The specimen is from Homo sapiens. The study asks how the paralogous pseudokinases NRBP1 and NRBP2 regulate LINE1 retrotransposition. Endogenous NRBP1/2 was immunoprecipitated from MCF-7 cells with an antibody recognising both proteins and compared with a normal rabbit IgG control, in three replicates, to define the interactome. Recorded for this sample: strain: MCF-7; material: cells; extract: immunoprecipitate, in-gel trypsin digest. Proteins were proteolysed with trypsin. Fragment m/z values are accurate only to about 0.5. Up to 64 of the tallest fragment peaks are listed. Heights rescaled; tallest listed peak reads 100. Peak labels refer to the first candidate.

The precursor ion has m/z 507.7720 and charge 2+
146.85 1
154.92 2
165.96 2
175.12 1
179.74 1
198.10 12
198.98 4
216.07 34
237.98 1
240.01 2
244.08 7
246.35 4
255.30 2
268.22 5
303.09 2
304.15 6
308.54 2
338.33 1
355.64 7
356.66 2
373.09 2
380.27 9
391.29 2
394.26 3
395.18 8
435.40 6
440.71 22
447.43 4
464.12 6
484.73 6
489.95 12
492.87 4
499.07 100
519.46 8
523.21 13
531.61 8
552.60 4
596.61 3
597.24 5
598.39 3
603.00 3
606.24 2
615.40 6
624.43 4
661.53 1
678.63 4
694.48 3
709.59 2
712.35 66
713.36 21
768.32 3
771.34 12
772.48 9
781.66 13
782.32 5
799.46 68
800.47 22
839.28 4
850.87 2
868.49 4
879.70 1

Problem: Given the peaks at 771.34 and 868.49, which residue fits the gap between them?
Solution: The distance between the peaks is 97.15, which fits the residue mass of proline (P), 97.05.

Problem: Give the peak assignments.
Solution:
ion	m/z
y2	244.08
y3	391.29
y5	615.40
y6	712.35
y7	799.46
b2	216.07
b3	303.09
b6	624.43
b7	771.34
b8	868.49
y5-H2O	597.24
y7-NH3	782.32
b2-H2O	198.10
b6-H2O	606.24
parent-H2O²⁺	499.07
y6 isotope	713.36
y7 isotope	800.47

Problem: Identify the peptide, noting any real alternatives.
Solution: SKSPHSFPK, firm

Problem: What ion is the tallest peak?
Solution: The annotation at m/z 499.07 is parent-H2O²⁺, which stands for the whole peptide after loss of water.

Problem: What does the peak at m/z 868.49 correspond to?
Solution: The ion at m/z 868.49 is b8, corresponding to the first 8 residues (SKSPHSFP), charge 1+.